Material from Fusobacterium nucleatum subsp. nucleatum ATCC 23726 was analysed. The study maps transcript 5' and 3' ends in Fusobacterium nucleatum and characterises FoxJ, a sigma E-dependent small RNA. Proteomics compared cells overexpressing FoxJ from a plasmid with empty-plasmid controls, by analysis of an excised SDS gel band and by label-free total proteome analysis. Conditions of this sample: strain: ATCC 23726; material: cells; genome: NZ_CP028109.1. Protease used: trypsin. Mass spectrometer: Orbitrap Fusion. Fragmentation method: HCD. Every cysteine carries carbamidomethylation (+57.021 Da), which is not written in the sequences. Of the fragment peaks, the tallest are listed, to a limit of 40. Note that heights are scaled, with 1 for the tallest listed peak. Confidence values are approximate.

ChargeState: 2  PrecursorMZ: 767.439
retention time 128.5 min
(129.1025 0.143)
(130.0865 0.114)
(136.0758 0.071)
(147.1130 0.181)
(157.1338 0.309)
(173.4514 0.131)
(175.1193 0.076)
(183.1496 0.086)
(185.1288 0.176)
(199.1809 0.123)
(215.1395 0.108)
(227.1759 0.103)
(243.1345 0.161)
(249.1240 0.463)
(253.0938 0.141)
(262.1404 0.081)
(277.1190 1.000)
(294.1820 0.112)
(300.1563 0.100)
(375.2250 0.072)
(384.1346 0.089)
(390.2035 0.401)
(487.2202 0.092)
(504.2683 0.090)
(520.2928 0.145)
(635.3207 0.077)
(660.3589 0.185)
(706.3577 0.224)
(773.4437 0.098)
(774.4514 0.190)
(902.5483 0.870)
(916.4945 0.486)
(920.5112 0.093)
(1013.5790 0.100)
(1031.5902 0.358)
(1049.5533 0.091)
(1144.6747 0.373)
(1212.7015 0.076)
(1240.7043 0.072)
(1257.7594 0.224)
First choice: FELLEPLRELFK
Probability: 0.99
Other contenders: n/a
Explained intensity: 62%
Bond coverage: 6 of 11
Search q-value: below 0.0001
Species: Fusobacterium nucleatum
Fragment annotation: 129.1025 is y1-H2O | 130.0865 is y1-NH3 | 147.1130 is y1 | 199.1809 is internal-LL-CO | 215.1395 is internal-EL-CO | 227.1759 is internal-LL | 243.1345 is internal-EL | 249.1240 is a2 | 277.1190 is b2 | 294.1820 is y2 | 390.2035 is b3 | 902.5483 is y7 | 1013.5790 is y8-H2O | 1031.5902 is y8 | 1144.6747 is y9 | 1212.7015 is a10 | 1240.7043 is b10 | 1257.7594 is y10